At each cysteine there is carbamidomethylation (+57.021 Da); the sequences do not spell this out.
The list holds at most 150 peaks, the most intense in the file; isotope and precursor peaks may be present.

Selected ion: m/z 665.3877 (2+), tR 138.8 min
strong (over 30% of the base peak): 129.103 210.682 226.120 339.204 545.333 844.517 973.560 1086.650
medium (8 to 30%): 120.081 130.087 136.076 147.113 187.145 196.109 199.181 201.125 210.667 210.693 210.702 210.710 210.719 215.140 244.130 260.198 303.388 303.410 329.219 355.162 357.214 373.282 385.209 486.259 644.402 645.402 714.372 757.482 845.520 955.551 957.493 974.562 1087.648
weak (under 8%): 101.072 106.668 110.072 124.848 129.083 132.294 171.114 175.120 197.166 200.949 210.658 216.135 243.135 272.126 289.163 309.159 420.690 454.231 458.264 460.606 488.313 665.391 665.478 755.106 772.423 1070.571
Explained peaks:
129.103,y1-H2O
130.087,y1-NH3
147.113,y1
201.125,int SL
215.140,int LE-CO
216.135,a2
226.120,b2-H2O
243.135,int LE
244.130,b2
260.198,y2
272.126,int VGD
329.219,a3
339.204,b3-H2O
357.214,b3
373.282,y3
385.209,int LVGD
458.264,a4
486.259,b4
488.313,y4
545.333,y5
644.402,y6
645.402,y6 isotope
665.391,precursor++
757.482,y7
844.517,y8
845.520,y8 isotope
955.551,y9-H2O
957.493,b9
973.560,y9
974.562,y9 isotope
1070.571,b10
1086.650,y10
1087.648,y10 isotope
Top hit: (+27.99)-SKLESLVGDLIK (fairly high, 90%)
Elemental formula: C59H104N14O20
Monoisotopic mass: 1328.7551 Da
Precursor mass error: +4.3 ppm
Share of listed intensity explained: 60%
From protein: Heat shock 70 kDa protein cognate 5 (Hsc70-5, P29845)
Protein's organism: Drosophila melanogaster
Measured neutral mass: 1328.761 Da
Stretches of unproven order: S1-K2

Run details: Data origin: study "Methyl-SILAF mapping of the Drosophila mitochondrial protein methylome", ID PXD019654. This one is from Drosophila melanogaster. Larvae grown on holidic food with light or isotope-labelled serine; total larval proteins reduced, alkylated, trypsin-digested, desalted on C18; LC-MS/MS on Q Exactive HF. The proteins had been digested by trypsin. Fragmentation type: HCD.